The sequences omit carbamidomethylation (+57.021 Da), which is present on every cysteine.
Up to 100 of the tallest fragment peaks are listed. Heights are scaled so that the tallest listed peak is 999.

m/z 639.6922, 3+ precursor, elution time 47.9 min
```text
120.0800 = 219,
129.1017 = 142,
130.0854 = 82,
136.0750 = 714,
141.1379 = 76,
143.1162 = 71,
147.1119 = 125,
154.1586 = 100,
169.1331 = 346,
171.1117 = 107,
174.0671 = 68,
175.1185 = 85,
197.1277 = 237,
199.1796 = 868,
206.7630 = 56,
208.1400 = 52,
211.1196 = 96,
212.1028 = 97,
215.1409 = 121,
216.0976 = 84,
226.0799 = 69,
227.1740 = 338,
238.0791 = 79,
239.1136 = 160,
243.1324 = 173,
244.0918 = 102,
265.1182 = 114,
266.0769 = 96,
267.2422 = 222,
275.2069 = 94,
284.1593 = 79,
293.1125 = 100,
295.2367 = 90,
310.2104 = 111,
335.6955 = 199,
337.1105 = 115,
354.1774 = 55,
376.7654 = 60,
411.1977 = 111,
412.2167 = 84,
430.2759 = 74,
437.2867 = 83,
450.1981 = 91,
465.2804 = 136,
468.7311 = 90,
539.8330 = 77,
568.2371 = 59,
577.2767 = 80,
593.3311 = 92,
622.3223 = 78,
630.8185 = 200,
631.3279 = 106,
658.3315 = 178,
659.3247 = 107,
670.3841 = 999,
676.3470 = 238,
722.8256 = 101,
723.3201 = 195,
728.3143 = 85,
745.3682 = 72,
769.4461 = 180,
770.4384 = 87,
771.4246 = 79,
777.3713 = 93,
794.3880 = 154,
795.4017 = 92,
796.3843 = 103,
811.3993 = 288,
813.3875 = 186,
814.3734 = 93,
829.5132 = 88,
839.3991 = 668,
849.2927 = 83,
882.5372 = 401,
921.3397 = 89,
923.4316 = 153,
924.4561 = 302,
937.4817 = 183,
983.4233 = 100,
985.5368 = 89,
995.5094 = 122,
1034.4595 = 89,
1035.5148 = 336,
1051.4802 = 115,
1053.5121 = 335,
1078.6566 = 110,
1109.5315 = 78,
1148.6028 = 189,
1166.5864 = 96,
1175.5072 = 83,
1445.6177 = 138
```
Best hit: RFEGVSYPVLVPNAAGLK
Match confidence: probable, 90%
Not ruled out: none found
Elemental formula: C89H141N23O24 | Calculated mass: 1916.0520 Da | Error: +1.5 ppm | Bond coverage: 6 of 17 | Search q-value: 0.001 | From protein: hydroxymethylglutaryl-CoA lyase (CELE_Y71G12B.10, Q95XN1) | Location: 83-100 | Protein's organism: Caenorhabditis elegans | Observed mass: 1916.055 Da | Stretches of unproven order: R1-Y7, P12-L17
Assignments: 147.1119 y1; 670.3841 y7; 335.6955 y7++; 769.4461 y8; 882.5372 y9; 1078.6566 y11; 539.8330 y11++; 839.3991 b7; 468.7311 b8++; 1035.5148 b9; 1148.6028 b10; 129.1017 y1-H2O; 130.0854 y1-NH3; 658.3315 b6-H2O; 411.1977 b7-H2O++; 811.3993 a7; 310.2104 int(PVL); 354.1774 int(PNAA); 120.0800 imm(F); 136.0750 imm(Y)

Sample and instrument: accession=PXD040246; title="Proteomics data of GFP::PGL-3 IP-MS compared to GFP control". Sample origin: Caenorhabditis elegans. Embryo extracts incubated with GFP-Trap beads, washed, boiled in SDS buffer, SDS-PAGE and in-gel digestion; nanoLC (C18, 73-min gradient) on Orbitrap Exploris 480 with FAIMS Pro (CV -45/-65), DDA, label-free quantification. Experimental condition: material: embryos; treatment: heat stress (26 °C); extract: GFP-Trap immunoprecipitation. The protease used was trypsin. The measurements used Orbitrap Exploris 480 as the mass spectrometer and HCD for fragmentation.